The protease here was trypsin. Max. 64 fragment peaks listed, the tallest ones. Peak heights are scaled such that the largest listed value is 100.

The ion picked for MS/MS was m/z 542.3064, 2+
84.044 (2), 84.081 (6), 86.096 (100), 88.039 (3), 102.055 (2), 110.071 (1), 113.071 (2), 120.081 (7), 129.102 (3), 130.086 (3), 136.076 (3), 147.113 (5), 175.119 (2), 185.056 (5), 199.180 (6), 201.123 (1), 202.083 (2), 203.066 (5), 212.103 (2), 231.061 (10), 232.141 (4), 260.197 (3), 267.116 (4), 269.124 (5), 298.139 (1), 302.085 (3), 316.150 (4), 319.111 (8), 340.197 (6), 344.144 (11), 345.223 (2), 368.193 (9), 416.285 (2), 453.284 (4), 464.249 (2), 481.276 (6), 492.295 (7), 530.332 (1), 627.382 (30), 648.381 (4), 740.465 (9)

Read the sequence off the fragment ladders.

The uncharged mass of the precursor at m/z 542.3064 (2+) is 1082.598 Da.

y ladder (C-terminus first), start = water + proton (19.018):
y1 147.113: +128.095 = K
y2 260.197: +113.084 = L/I
y(n) 416.285: +156.088 = a mass that would fit R, or G + V
y(n) 530.332: +114.047 = N
y(n) 627.382: +97.050 = P
y(n) 740.465: +113.083 = L/I
From the last y ion to the whole peptide (MH+): 343.14 = a gap, not read here

b series, read from the N-terminus, beginning at a proton (1.007):
b2 231.061: +230.054 = tentatively D + D
b3 344.144: +113.083 = L/I

The steps fix [230.054]LLPN[156.088]LK, where a mass stands for residues that they leave open. Read L as L or I.

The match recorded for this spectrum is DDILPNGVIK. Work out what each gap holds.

230.054 = DD (calculated 230.054)
156.088 = GV (calculated 156.090)
Calculated mass 1082.597 Da; observed 1082.598 Da.

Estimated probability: 0.99
Matched peaks: 84.081: K-NH3 immonium | 86.096: L/I immonium | 88.039: a(1) | 129.102: y(1)-H2O | 130.086: y(1)-NH3 | 147.113: y(1) | 203.066: a(2) | 212.103: PN internal | 231.061: b(2) | 260.197: y(2) | 269.124: PNG internal | 316.150: a(3) | 344.144: b(3) | 368.193: PNGV internal | 416.285: y(4) | 481.276: PNGVI internal | 530.332: y(5) | 627.382: y(6) | 740.465: y(7)